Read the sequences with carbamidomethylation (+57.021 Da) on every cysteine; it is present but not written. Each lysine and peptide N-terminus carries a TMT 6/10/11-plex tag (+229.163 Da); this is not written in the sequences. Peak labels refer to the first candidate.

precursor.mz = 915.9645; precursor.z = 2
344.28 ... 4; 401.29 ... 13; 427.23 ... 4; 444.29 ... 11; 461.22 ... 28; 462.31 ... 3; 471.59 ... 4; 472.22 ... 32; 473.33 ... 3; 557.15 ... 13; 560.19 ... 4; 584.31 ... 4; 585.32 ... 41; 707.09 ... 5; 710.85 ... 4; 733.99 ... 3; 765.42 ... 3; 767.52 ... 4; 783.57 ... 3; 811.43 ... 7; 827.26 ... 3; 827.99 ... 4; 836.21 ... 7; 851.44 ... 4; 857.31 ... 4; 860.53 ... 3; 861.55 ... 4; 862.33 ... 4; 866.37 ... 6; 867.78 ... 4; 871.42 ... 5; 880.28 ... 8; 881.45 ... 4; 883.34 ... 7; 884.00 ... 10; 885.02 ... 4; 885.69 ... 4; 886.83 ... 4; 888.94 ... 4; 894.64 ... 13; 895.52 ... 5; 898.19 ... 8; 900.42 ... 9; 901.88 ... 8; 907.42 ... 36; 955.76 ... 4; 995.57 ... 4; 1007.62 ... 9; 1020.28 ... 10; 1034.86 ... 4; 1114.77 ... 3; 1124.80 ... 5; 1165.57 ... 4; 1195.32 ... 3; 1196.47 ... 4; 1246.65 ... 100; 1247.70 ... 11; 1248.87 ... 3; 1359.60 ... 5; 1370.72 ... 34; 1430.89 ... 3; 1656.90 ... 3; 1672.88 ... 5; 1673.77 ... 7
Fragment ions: 461.22 is y4+, 836.21 is y7+ +EMD, 1020.28 is y9+ +LA, 1246.65 is y11+ +PE, 1359.60 is y12+ +I, 344.28 is b1+ +N, 401.29 is b2+ +G, 472.22 is b3+ +A, 585.32 is b4+ +I, 811.43 is b6+ +PE, 995.57 is b8+ +LA, 1370.72 is b11+ +EMD, 1656.90 is b14+ +GQT, 444.29 is a3+, 557.15 is a4+, 783.57 is a6+, 462.31 is y4+ M+1, 473.33 is b3+ M+1, 1247.70 is y11+ M+1
Peptide matches:
1. NGAIPELAEMDGQTR 0.99
Chemical formula: C73[13C]4H128N21[15N]O27S
Calculated monoisotopic mass: 1829.9145 Da
Mass error: -0.0 ppm
Bonds covered: 8 of 14
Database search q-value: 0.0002
Species: Paratrimastix pyriformis
Order taken from the database: P5-E6, L7-A8, E9-D11, G12-T14

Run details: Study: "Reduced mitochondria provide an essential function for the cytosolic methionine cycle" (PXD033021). The biological source of the sample is Paratrimastix pyriformis. Experimental condition: material: cells; tmt channels: differential centrifugation subcellular fractions (LOPIT). Proteolysis: trypsin. Acquired on Orbitrap Fusion with CID. Fragment masses are of low resolution, good to about 0.5 m/z.